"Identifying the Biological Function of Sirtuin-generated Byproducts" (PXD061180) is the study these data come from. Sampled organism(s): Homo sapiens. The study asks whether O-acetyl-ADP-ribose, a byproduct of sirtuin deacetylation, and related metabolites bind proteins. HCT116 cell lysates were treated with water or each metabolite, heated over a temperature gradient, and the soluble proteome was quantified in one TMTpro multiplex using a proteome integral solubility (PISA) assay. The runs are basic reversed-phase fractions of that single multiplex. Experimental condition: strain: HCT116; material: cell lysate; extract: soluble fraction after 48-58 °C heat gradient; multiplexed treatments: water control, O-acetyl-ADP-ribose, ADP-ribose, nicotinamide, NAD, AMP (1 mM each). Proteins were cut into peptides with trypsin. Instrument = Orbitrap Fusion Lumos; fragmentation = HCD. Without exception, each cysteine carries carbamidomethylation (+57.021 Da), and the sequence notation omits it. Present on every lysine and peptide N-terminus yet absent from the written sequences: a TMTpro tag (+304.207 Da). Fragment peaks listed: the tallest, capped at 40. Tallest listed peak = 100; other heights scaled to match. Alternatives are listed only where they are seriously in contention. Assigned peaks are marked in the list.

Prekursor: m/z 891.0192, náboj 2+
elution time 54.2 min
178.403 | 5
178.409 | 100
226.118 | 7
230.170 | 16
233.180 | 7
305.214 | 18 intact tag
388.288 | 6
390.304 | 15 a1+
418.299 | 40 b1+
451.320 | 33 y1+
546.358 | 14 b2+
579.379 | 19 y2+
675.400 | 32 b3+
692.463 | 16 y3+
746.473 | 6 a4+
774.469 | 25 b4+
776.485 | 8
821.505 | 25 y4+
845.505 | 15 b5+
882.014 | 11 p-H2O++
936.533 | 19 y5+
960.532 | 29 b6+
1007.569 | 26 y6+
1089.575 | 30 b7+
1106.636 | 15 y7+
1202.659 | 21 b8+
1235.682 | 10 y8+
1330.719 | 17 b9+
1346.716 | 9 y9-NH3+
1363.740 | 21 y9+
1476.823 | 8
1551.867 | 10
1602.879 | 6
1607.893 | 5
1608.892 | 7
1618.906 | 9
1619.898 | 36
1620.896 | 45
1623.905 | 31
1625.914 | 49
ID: IQEVADELQK 99%
Mods: only the fixed ones
Chemical formula: C66[13C]14H135N15[15N]4O25
Theoretical neutral mass: 1780.0228 Da
Bond coverage: 9 of 9
Precursor neutral mass: 1780.024 Da
Order not shown by the fragments: none